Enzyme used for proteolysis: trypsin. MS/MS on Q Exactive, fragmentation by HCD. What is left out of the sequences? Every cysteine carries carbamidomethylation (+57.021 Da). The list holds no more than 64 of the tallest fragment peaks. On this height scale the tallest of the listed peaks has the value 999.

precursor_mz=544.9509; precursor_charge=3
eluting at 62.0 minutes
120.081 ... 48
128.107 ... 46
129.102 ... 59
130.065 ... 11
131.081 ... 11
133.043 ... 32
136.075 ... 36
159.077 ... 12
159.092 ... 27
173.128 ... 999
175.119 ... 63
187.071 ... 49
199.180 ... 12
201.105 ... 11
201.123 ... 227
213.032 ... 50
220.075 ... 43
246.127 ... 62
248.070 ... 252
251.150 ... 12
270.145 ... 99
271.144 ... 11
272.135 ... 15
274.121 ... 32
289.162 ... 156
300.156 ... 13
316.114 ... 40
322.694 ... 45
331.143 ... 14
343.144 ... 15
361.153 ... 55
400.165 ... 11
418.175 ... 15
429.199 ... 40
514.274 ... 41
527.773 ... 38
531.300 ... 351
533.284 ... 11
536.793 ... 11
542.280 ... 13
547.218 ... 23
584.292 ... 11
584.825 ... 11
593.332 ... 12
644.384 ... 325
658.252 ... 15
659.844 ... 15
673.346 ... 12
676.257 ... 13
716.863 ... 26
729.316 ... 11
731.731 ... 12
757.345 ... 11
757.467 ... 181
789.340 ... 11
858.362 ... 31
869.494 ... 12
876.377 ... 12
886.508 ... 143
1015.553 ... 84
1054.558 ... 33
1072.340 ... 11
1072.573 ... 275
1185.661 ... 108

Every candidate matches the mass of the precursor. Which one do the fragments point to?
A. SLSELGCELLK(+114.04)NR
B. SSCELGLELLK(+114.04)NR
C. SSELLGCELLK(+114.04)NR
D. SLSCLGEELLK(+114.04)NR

SLSCLGEELLK(+114.04)NR, candidate D. Matched b and y ions: 11 for A, 8 for B, 8 for C and 16 for D.

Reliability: near certain, 99%
Peak identities:
133.043	imm(C(cam))
159.077	GE-CO internal
173.128	a2+
175.119	y1+
187.071	GE internal
201.123	b2+
220.075	SC-CO internal
246.127	CL-CO internal
248.070	SC internal
270.145	b3-H2O+
272.135	y2-NH3+
274.121	CL internal
289.162	y2+
300.156	LGE internal
316.114	GEE internal
322.694	y4++
331.143	CLG internal
343.144	LSC-H2O internal
361.153	LSC internal
418.175	SCLG internal
429.199	LGEE internal
514.274	y3-NH3+
531.300	y3+
536.793	y8++
584.825	y9-NH3++
593.332	y9++
644.384	y4+
673.346	y10++
716.863	y11++
729.316	b7-H2O+
757.467	y5+
858.362	b8-H2O+
876.377	b8+
886.508	y6+
1015.553	y7+
1054.558	y8-H2O+
1072.573	y8+
1185.661	y9+